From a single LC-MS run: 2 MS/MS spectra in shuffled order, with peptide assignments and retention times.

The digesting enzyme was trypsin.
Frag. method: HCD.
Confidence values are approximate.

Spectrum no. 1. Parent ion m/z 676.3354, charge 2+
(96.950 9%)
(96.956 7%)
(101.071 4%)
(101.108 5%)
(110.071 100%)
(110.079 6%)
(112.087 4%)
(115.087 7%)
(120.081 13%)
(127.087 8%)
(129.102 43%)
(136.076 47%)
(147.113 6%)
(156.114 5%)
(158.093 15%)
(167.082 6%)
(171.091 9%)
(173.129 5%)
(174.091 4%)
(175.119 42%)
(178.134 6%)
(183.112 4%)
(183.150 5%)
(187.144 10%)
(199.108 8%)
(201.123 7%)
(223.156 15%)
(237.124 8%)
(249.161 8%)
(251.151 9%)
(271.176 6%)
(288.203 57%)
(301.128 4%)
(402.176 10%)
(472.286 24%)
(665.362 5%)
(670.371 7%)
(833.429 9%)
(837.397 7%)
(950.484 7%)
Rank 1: TYHIGDYVDIR 99%
Annotated peaks:
* 110.071 = imm(H)
* 288.203 = y2
* 136.076 = imm(Y)
* 175.119 = y1
* 158.093 = y1-NH3
* 223.156 = internal-HI-CO
* 402.176 = b3
* 251.151 = internal-HI
* 237.124 = a2
* 950.484 = y8
* 271.176 = y2-NH3
* 665.362 = y5
* 112.087 = imm(R-NH3)
* 301.128 = internal-YH
RT: 38.4 min

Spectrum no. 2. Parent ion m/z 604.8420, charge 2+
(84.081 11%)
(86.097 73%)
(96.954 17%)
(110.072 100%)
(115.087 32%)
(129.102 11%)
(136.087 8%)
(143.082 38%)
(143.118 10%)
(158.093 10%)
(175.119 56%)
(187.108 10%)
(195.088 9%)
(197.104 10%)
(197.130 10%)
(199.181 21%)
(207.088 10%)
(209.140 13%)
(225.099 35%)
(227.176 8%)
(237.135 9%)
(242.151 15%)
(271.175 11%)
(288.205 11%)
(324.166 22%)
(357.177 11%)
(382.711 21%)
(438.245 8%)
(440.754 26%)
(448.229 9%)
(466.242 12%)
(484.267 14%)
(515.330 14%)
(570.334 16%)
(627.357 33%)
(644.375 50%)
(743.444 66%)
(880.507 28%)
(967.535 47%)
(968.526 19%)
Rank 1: AAVSHVQ(+0.98)QVLR 90% / AAVSHVQQ(+0.98)VLR 5%
The doubt is over which residue is modified.
Annotated peaks, taking the likeliest candidate:
* 110.072 = imm(H)
* 86.097 = imm(L/I)
* 743.444 = y6
* 175.119 = y1
* 644.375 = y5
* 967.535 = y8
* 143.082 = b2
* 225.099 = internal-SH
* 115.087 = a2
* 880.507 = y7
* 440.754 = y7²⁺
* 324.166 = internal-VSH
* 242.151 = b3
* 515.330 = y4
* 484.267 = y8²⁺
* 209.140 = internal-HV-CO
* 466.242 = b5
* 271.175 = y2-NH3
* 357.177 = internal-VQ(+0.98)Q
* 288.205 = y2
* 187.108 = internal-VS
* 207.088 = internal-SH-H2O
* 197.104 = internal-SH-CO
* 158.093 = y1-NH3
* 237.135 = internal-HV
* 448.229 = b5-H2O
* 438.245 = a5
RT: 20.5 min